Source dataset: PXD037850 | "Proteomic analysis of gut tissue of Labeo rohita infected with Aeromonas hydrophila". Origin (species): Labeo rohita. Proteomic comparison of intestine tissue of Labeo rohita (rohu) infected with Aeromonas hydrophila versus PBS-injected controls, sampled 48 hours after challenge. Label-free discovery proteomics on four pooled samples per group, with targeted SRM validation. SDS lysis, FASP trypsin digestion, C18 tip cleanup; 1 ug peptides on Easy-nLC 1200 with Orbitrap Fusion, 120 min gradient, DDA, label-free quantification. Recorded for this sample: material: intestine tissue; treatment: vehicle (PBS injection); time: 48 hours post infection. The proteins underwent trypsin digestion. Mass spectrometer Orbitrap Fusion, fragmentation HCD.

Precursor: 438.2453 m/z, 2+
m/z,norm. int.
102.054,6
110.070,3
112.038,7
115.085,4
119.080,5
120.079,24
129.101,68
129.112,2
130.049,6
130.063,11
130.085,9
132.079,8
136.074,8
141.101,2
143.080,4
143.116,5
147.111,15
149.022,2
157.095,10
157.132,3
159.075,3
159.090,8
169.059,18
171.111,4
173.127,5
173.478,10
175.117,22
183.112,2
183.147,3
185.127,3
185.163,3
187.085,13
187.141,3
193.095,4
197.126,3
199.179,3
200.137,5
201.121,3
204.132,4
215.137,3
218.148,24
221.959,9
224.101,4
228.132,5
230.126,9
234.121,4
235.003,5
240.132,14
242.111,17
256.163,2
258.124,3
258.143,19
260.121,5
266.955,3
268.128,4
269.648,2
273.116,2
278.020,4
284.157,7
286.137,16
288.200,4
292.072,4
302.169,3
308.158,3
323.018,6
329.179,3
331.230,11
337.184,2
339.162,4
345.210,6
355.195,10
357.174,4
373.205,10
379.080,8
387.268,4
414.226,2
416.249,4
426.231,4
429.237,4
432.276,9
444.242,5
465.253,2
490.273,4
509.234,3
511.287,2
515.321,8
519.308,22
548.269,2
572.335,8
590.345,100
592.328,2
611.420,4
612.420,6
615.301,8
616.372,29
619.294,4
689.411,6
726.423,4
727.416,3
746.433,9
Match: [+42.0106]-SGVASTLAK
Certainty: 99%
Formula: C37H66N10O14; Calculated monoisotopic mass: 874.4760 Da; Precursor mass error: +0.1 ppm; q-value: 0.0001; Precursor neutral mass: 874.476 Da
What each peak is: y6 at 590.35, y1-18 at 129.10, y2 at 218.15, y5 at 519.31, a3 at 258.14, b2-18 at 169.06, internal AST-18 at 242.11, b3 at 286.14, y1 at 147.11, y3 at 331.23, internal ASTL at 373.21, y8 at 746.43, y4 at 432.28, y1-17 at 130.09, y6-18 at 572.34, internal STL-18 at 284.16, a1 at 102.05, y7 at 689.41, y7^2+ at 345.21, b1 at 130.05, y2-18 at 200.14, internal AST at 260.12, internal GVA at 228.13, parent-18^2+ at 429.24, b4 at 357.17, b3-18 at 268.13, b4-18 at 339.16, y2-17 at 201.12, a2 at 159.08, internal STL at 302.17, a4 at 329.18